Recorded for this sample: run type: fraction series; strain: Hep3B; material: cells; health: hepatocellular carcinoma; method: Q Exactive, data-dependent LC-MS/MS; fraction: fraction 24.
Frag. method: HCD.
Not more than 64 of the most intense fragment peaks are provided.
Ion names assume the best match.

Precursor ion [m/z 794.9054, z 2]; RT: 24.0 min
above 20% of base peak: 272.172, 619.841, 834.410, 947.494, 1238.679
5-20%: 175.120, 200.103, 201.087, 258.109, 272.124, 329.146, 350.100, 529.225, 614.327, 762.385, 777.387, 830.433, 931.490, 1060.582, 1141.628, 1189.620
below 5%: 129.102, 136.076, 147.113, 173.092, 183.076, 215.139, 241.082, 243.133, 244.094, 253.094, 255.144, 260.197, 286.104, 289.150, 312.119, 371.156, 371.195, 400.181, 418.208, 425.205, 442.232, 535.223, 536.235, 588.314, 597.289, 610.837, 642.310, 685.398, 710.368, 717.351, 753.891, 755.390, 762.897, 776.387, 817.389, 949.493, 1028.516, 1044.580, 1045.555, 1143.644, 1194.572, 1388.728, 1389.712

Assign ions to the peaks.
136.076 (imm Y), 173.092 (a_2), 175.120 (y_1), 183.076 (b_2-H2O), 200.103 (internal AQ), 201.087 (b_2), 215.139 (internal EL-CO), 243.133 (internal EL), 255.144 (y_2-NH3), 258.109 (internal QE), 272.124 (b_3), 272.172 (y_2), 329.146 (internal EAQ), 371.195 (internal QEL), 400.181 (b_4), 442.232 (internal AQEL), 529.225 (b_5), 614.327 (y_5), 642.310 (b_6), 755.390 (b_7), 777.387 (y_6), 817.389 (y_7-NH3), 834.410 (y_7), 947.494 (y_8), 1060.582 (y_9), 1189.620 (y_10), 1388.728 (y_12)

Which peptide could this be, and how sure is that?
AEAQELLGYQVDPR
Probability: 99%

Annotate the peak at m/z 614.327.
At m/z 614.327 the ion is y_5, which denotes the last 5 residues (QVDPR), charge 1+.